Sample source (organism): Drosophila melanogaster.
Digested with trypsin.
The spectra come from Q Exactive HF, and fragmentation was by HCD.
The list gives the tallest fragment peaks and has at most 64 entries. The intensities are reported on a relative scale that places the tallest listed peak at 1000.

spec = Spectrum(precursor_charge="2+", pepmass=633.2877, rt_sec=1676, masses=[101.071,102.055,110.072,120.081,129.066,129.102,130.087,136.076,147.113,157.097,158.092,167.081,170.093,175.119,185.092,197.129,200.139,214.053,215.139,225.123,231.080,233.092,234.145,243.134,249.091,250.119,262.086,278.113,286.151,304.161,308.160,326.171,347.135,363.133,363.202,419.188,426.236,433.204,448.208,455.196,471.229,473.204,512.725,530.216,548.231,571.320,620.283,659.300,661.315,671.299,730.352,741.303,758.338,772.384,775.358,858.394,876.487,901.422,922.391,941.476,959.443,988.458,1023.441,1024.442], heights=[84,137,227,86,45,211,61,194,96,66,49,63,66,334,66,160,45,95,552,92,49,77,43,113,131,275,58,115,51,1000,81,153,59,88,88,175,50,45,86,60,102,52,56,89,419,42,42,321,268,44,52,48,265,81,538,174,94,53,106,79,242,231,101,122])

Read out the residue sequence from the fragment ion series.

The neutral mass of the precursor (m/z 633.2877, 2+) is 1264.561 Da.

y series | from C-terminus | start H2O + H+ (19.018):
y1 175.119: +156.101 = R
y2 304.161: +129.042 = E
y3 419.188: +115.027 = D
y4 548.231: +129.043 = E
y5 661.315: +113.084 = L/I
y6 775.358: +114.043 = N
y7 922.391: +147.033 = M(+15.99)
y8 1023.441: +101.050 = T
MH+ exceeds the last y ion by 242.13, corresponding to a gap (could be E + L/I, or K + N, in either order)

These steps get as far as {242.13}TM[+15.9949]NLEDER, leaving the gaps open. L is written for L/I.

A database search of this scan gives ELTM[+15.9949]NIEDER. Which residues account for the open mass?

EL weighs 242.127, for the gap of 242.13.
Peptide mass: 1264.561 Da (calculated).

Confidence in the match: very strong
Fragment ions: 102.055 is a1, 158.092 is y1-NH3, 175.119 is y1, 215.139 is a2, 225.123 is b2-H2O, 231.080 is internal-TM[+15.9949]-H2O, 243.134 is b2, 249.091 is internal-TM[+15.9949], 262.086 is internal-M[+15.9949]N, 286.151 is y2-H2O, 304.161 is y2, 326.171 is b3-H2O, 363.133 is internal-TM[+15.9949]N, 419.188 is y3, 473.204 is b4-H2O, 530.216 is y4-H2O, 548.231 is y4, 661.315 is y5, 758.338 is y6-NH3, 775.358 is y6, 858.394 is y7-CH4SO, 922.391 is y7, 959.443 is y8-CH4SO, 1023.441 is y8, 1024.442 is y8 M+1